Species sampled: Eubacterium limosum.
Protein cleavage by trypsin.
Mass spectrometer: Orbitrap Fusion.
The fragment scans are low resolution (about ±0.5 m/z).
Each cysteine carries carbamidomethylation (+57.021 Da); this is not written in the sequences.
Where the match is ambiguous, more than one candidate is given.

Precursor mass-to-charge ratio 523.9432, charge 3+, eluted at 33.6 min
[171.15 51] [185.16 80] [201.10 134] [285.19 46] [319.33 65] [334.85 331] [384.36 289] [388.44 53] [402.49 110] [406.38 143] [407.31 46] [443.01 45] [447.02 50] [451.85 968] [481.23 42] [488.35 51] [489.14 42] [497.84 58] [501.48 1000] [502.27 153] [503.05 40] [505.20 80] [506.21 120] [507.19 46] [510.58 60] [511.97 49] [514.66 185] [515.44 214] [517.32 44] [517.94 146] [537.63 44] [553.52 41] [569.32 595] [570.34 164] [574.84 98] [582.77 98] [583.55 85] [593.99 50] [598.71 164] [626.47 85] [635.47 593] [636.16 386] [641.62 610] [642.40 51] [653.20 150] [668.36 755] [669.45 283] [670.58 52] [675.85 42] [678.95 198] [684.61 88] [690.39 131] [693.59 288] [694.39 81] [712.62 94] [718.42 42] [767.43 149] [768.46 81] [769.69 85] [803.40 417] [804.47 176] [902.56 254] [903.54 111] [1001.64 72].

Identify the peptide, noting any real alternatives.
ALDFGADIVVYSATK
Certainty: 99%

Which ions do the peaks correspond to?
b2 at 185.16; y5++ at 285.19; y3 at 319.33; y6++ at 334.85; y7++ at 384.36; b8++ at 402.49; y4 at 406.38; y4 iso1 at 407.31; b9++ at 451.85; b10++ at 501.48; precursor-H2O+++ at 517.94; y5 at 569.32; y5 iso1 at 570.34; b11++ at 582.77; b12++ at 626.47; y12++ at 636.16; y6 at 668.36; y6 iso1 at 669.45; b7 at 690.39; y13++ at 693.59; b14++ at 712.62; y7 at 767.43; y7 iso1 at 768.46; b8 at 803.40; b8 iso1 at 804.47; b9 at 902.56; b9 iso1 at 903.54; b10 at 1001.64

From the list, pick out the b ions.
b2, b7, b8, b9, b10, b11, b12 and b14.

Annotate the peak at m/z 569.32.
The ion y5 accounts for m/z 569.32: the last 5 residues (YSATK), charge 1+.

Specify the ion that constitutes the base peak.
At m/z 501.48: b10++, corresponding to the first 10 residues (ALDFGADIVV), charge 2+.